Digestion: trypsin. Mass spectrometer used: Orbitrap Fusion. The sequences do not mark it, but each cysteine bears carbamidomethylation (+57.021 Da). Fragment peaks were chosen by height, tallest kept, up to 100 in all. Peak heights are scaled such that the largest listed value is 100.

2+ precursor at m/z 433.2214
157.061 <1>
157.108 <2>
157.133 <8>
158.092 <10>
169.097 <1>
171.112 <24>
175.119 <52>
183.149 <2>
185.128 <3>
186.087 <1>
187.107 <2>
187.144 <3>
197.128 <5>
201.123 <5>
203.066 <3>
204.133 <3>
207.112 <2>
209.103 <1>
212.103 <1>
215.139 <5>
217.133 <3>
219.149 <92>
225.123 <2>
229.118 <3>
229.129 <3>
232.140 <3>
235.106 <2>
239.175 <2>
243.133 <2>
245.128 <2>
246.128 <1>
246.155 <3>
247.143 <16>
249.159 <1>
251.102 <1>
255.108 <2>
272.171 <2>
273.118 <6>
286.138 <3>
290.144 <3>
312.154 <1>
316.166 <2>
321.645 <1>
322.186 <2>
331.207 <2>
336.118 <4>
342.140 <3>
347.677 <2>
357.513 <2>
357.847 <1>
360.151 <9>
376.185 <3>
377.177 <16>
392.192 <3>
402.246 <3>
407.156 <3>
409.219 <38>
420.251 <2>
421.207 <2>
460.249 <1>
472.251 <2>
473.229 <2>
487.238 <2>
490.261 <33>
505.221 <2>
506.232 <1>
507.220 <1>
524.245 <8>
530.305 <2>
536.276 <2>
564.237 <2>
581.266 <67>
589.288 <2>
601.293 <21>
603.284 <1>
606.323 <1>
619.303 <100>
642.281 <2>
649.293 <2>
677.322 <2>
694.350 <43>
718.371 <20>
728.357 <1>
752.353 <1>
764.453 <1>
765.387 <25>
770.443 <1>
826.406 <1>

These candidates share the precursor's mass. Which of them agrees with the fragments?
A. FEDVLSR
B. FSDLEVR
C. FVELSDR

C; FVELSDR. Matching the b and y ions to the spectrum gives 2 for A, 3 for B and 8 for C.

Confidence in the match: 0.90
Peak identities:
- y5, 619.303
- a2, 219.149
- y1, 175.119
- y4, 490.261
- y5-H2O, 601.293
- y6, 718.371
- b2, 247.143
- y3, 377.177
- y1-NH3, 158.092
- y3-NH3, 360.151
- y2-NH3, 273.118
- internal-LS, 201.123
- internal-EL-CO, 215.139
- y2, 290.144
- internal-VE, 229.118
- internal-SD, 203.066
- b3, 376.185
- y4-NH3, 473.229
- internal-EL-H2O, 225.123
- internal-EL, 243.133
- y1-H2O, 157.108
- y4-H2O, 472.251
Probably mixed in: VAIGDYAR (2+), giving b2 171.112, y2 246.155, y3 409.219, y4 524.245, y5 581.266, y6 694.350, y7 765.387